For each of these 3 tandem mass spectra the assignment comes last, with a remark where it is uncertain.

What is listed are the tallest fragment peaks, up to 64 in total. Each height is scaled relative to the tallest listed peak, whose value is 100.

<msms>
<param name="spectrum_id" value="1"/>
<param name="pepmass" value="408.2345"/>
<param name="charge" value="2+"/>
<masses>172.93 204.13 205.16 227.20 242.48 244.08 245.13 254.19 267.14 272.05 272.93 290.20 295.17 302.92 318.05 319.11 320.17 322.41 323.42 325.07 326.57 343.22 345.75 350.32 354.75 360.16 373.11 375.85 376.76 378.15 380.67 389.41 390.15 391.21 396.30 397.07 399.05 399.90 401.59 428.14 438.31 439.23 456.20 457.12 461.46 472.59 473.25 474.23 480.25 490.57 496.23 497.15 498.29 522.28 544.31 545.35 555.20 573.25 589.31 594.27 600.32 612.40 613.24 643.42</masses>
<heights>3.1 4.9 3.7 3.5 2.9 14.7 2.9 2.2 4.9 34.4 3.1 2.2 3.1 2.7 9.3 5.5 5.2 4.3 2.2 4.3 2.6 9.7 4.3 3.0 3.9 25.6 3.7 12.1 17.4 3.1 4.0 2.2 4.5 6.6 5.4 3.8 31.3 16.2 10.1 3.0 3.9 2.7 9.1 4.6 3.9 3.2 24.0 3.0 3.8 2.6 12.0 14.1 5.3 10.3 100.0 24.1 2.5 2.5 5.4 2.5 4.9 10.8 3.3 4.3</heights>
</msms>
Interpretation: DGVAIGVGK [firm]
Formula: C35H62N10O12 | Protein: Beta-glucosidase (KP509_04G111200, A0A8T2V445) | Observed mass: 814.454 Da | Residues the ladder does not order: D1-G2, G6-V7, G8-K9
Interpreted peaks: 172.93 -> b2; 204.13 -> y2; 244.08 -> a3; 272.05 -> b3; 325.07 -> b4-H2O; 343.22 -> b4; 360.16 -> y4; 399.05 -> precursor-H2O++; 456.20 -> b5; 473.25 -> y5; 474.23 -> y5 isotope; 544.31 -> y6; 545.35 -> y6 isotope; 594.27 -> b7-H2O; 612.40 -> b7; 613.24 -> b7 isotope; 643.42 -> y7

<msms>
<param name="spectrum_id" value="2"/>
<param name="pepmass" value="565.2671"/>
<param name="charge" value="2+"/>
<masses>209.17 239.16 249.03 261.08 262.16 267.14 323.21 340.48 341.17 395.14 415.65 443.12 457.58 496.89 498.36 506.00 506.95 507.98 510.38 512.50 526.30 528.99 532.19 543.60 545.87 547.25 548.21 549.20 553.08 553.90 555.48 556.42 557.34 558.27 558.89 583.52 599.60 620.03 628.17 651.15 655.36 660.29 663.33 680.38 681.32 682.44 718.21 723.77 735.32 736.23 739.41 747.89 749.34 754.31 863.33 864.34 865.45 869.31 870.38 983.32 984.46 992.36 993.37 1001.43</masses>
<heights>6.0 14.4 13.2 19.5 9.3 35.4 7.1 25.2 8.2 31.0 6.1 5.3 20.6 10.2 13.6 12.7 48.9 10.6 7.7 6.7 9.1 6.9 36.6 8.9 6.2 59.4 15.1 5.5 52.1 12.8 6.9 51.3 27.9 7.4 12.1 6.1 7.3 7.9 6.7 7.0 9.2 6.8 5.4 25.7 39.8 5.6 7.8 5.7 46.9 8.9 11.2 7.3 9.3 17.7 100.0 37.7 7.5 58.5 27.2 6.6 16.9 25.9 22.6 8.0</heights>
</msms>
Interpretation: HEGAPYVDNK [firm]
Formula: C49H72N14O17 | Protein: Beta-glucosidase (KP509_04G111200, A0A8T2V445) | Observed mass: 1128.520 Da | Residues the ladder does not order: G3-A4, P5-Y6
Interpreted peaks: 239.16 -> a2; 249.03 -> b2-H2O; 261.08 -> y2; 267.14 -> b2; 395.14 -> b4; 496.89 -> y9++; 556.42 -> precursor-H2O++; 655.36 -> b6; 718.21 -> y6-NH3; 735.32 -> y6; 736.23 -> y6 isotope; 754.31 -> b7; 863.33 -> y8; 864.34 -> y8 isotope; 869.31 -> b8; 870.38 -> b8 isotope; 983.32 -> b9; 992.36 -> y9

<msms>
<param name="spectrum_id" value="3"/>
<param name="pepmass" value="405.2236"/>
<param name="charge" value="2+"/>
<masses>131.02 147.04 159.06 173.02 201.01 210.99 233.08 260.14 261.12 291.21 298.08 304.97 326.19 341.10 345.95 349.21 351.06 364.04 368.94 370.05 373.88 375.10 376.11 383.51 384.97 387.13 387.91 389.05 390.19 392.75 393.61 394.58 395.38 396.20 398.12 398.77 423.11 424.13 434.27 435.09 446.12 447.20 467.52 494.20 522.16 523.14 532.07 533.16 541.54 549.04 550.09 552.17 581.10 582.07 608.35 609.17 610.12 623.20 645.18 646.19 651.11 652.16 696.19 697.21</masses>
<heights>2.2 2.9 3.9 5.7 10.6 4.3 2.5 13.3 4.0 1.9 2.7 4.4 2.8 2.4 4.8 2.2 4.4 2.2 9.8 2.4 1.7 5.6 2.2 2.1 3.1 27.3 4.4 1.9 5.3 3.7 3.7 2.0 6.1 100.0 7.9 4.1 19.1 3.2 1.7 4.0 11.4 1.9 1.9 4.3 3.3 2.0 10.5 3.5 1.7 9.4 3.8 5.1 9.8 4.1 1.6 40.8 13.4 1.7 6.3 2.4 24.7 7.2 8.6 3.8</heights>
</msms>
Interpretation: SAVEYIK [tentative] or EVSAYLK [tentative]
More than one sequence is compatible with the scan.
Observed mass: 808.433 Da
Interpreted peaks for the first candidate: 131.02 -> a2; 147.04 -> y1; 159.06 -> b2; 260.14 -> y2; 368.94 -> b4-H2O; 370.05 -> b4-H2O isotope; 387.13 -> b4; 396.20 -> precursor-H2O++; 423.11 -> y3; 424.13 -> y3 isotope; 532.07 -> b5-H2O; 533.16 -> b5-H2O isotope; 552.17 -> y4; 645.18 -> b6-H2O; 646.19 -> b6-H2O isotope; 651.11 -> y5; 652.16 -> y5 isotope

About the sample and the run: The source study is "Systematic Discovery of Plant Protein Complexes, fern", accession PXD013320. The sample under study is from Ceratopteris richardii. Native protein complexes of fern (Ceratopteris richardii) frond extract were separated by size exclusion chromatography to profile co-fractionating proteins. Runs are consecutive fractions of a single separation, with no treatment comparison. Proteolytic enzyme: trypsin. Acquisition instrument: Orbitrap Fusion. Expect fragment mass errors of up to 0.5 m/z.